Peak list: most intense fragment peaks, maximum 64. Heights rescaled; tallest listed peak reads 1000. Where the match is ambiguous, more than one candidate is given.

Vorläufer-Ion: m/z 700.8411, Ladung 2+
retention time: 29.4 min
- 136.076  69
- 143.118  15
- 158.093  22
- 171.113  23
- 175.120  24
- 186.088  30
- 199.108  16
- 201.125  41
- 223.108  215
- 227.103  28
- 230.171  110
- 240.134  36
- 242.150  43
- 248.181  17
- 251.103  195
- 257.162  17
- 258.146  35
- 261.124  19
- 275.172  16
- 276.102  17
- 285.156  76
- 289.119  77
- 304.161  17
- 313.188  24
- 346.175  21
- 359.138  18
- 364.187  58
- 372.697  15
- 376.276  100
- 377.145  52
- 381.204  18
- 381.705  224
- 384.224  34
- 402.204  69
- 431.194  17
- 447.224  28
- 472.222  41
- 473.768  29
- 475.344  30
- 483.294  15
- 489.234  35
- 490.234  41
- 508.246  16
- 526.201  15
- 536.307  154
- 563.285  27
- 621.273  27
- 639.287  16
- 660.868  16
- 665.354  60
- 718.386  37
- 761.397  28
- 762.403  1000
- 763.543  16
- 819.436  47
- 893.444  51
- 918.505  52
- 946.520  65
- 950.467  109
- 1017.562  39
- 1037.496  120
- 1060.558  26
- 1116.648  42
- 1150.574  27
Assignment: SYLSGMPEC(+57.02)K(+229.16) 0.99
Modifications: carbamidomethylation on C9 and a TMT 6/10/11-plex tag on K10; Monoisotopic mass: 1399.6679 Da; Bonds covered: 8 of 9; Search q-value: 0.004; Source protein: AP-2 complex subunit mu (Ap2m1, P84091); Location: 204-213; Taxon: Mus musculus; Residues the ladder does not order: S1-Y2
Fragment matches: 136.076 (imm Y), 199.108 (int PE-28), 201.125 (int LS), 223.108 (a2), 227.103 (int PE), 230.171 (intact tag), 240.134 (int LSG-18), 251.103 (b2), 258.146 (int LSG), 276.102 (int SGM), 346.175 (b3-18), 364.187 (b3), 376.276 (y1), 447.224 (y5(2+)), 490.234 (b5-18), 508.246 (b5), 536.307 (y2), 621.273 (b6-18), 639.287 (b6), 665.354 (y3), 762.403 (y4), 893.444 (y5), 950.467 (y6), 1037.496 (y7), 1150.574 (y8)

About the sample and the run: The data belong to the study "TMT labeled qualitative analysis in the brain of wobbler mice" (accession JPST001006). The biological source of the sample is Mus musculus. Enzymatic digestion was performed using trypsin. The data come from Q Exactive.